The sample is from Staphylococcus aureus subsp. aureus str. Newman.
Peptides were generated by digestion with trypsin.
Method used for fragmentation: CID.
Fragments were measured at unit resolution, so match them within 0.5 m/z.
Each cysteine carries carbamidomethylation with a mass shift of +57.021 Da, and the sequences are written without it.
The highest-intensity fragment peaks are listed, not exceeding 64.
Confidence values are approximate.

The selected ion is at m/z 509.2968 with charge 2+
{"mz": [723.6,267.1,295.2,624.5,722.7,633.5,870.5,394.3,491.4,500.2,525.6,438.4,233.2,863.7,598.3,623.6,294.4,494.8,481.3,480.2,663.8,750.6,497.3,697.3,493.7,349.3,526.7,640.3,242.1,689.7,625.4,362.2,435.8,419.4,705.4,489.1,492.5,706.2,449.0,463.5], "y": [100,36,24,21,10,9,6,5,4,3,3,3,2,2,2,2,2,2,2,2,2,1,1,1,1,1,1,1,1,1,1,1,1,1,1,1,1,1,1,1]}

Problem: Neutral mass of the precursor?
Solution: 1016.579 Da, found by subtracting 1.00728 from the m/z and multiplying the difference by 2.

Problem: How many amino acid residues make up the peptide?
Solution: Its length is 9 residues.

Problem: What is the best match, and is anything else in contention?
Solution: FFVDAGLIK[Label:13C(6)15N(2)] 99%

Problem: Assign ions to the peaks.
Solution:
a2 267.1
b2 295.2
b3 394.3
y4 438.4
b4-H2O 491.4
b4-H2O iso1 492.5
prec-H2O++ 500.2
y6 624.5
y6 iso1 625.4
y7 723.6
y8 870.5

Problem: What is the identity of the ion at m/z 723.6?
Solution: m/z 723.6 = y7; the last 7 residues (VDAGLIK), charge 1+.

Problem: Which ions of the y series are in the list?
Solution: y4, y6, y7 and y8.

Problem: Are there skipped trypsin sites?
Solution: No site was missed.